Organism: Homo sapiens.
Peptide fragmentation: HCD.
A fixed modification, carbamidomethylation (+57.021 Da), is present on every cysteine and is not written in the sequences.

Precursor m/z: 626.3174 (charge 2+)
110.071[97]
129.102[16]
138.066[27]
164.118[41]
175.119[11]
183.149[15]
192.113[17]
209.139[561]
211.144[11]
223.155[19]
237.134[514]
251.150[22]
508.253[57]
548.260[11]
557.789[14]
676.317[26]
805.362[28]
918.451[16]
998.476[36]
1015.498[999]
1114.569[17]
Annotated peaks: 175.119 (y(1) +R); 548.260 (y(4) +MQN); 676.317 (y(5) +Q); 805.362 (y(6) +E); 918.451 (y(7) +L); 1015.498 (y(8) +P); 508.253 (y(8)^2+); 1114.569 (y(9) +V); 557.789 (y(9)^2+); 237.134 (b(2) +HV); 998.476 (y(8)-NH3); 209.139 (a(2)); 183.149 (int PL-CO); 211.144 (int PL); 110.071 (imm(H))
Interpretation: HVPLEQMQNR (prob. 0.99)
Modified residues: none | Calculated mass: 1250.6190 Da | Precursor error: +1.0 ppm | Intensity explained: 94% | Stretches of unproven order: M7-N9